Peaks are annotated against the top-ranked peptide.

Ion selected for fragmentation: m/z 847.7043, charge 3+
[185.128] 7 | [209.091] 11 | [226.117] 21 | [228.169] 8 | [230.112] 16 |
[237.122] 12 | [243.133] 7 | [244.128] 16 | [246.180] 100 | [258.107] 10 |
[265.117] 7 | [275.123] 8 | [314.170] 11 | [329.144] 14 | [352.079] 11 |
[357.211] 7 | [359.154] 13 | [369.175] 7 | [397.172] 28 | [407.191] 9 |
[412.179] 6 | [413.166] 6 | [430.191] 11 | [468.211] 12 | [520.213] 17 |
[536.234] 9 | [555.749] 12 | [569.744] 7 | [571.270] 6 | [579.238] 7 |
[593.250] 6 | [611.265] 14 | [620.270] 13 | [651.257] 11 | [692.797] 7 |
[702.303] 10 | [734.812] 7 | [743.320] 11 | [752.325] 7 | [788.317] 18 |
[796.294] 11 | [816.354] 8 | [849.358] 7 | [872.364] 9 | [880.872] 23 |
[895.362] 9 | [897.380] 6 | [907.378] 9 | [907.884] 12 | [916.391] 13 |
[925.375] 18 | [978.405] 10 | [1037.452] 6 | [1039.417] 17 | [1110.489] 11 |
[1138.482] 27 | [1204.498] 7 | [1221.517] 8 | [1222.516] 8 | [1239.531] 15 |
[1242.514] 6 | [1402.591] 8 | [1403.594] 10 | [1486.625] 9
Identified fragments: int AI 185.128, b2-18 226.117, y2-18 228.169, int TQ 230.112, int TY-28 237.122, int IE 243.133, b2 244.128, y2 246.180, int QE 258.107, int TY 265.117, int HH 275.123, int EAI 314.170, int QEA 329.144, int EAC[Trioxidation] 352.079, int TQE 359.154, y3 397.172, b3 407.191, int TQEA 430.191, y4 468.211, b8^2 520.213, b4 536.234, b9^2 569.744, y5-18 579.238, b10-18^2 611.265, b10^2 620.270, b5 651.257, b11-18^2 692.797, b12-18^2 743.320, b12^2 752.325, b6 788.317, b13^2 816.354, b14-17^2 872.364, b14^2 880.872, a7 897.380, b15-17^2 907.884, b15^2 916.391, b7 925.375, b17^2 1037.452, b8 1039.417, a9 1110.489, b9 1138.482, b10-18 1221.517, b10-17 1222.516, b10 1239.531, b11 1402.591, b11+i 1403.594, b12-17 1486.625
Suggested sequence: DKYEDHHNVTYTQEAIEAC[Trioxidation]VK - 70%
Measured neutral mass: 2540.091 Da

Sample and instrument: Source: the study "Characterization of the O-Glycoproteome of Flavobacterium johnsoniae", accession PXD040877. The sample is from Flavobacterium johnsoniae UW101. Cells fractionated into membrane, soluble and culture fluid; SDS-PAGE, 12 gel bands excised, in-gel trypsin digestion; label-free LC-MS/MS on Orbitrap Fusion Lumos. Sample details: strain: UW101; material: soluble fraction; extract: SDS-PAGE gel bands, trypsin digest. Digestion enzyme: trypsin. Source instrument: Orbitrap Fusion Lumos.